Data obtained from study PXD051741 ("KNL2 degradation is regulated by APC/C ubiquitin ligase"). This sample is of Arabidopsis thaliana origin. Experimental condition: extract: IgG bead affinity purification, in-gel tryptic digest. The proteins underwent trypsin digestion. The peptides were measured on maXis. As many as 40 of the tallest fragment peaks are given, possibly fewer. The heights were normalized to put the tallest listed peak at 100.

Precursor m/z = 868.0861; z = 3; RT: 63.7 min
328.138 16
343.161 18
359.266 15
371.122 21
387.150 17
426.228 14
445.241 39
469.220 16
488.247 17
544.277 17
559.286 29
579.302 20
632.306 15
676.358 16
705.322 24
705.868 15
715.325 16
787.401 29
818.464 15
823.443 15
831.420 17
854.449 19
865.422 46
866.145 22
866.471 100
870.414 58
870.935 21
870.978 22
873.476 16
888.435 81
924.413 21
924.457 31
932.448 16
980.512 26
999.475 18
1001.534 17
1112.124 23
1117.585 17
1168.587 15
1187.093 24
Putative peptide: LFNSENPAELNDAWLTDINPNSK (confidence 90%)
Modifications: none
Chemical formula: C114H172N30O40
Monoisotopic mass: 2601.2347 Da
Precursor mass error: +0.7 ppm
Explained intensity: 29%
Bonds covered: 7 of 22
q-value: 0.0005
Measured neutral mass: 2601.236 Da
Assigned peaks: {"internal LND": 343.161, "y4": 445.241, "y5": 559.286, "b6": 705.322, "y7": 787.401, "y15++": 865.422, "y8": 888.435, "y9": 1001.534}